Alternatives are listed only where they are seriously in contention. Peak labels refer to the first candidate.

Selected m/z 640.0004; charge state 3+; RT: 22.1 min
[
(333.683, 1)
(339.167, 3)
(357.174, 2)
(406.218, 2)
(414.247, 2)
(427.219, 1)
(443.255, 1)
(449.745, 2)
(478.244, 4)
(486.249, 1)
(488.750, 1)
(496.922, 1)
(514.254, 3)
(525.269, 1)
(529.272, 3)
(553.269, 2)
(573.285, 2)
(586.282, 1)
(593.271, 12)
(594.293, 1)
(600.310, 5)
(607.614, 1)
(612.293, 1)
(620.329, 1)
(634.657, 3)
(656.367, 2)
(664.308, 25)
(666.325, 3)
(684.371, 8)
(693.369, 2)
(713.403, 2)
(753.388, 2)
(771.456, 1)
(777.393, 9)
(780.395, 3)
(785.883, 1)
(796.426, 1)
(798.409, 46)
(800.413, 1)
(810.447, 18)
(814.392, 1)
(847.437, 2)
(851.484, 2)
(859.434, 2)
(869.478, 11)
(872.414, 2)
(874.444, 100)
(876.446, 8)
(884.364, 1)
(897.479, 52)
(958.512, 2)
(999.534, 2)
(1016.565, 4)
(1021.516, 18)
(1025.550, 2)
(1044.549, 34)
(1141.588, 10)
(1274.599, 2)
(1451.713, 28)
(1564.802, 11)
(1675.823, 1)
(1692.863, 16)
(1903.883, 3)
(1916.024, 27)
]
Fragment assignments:
333.68  b6-H2O^2+
357.17  int. LADG
414.25  y4-CH4SO
478.24  y4
529.27  y5-CH4SO
553.27  b5-H2O
593.27  y5
600.31  y6-CH4SO
664.31  y6
684.37  b6
777.39  y7
780.40  b7-H2O
798.41  b7
810.45  y8-CH4SO
814.39  b15-NH3^2+
869.48  a8
874.44  y8
897.48  b8
1021.52  y9
1044.55  b9
Rank 1: ERPTSLNVFPLADGM[Oxidation]VR [0.99]
Precursor mass error: +0.8 ppm | Matched intensity: 68% | Bond coverage: 8 of 16 | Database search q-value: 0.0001

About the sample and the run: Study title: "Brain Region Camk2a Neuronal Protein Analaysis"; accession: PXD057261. Species sampled: Mus musculus. Recorded for this sample: extract: BONCAT-labelled protein enrichment (DBCO beads). The proteins underwent trypsin digestion. Instrument used: timsTOF Pro.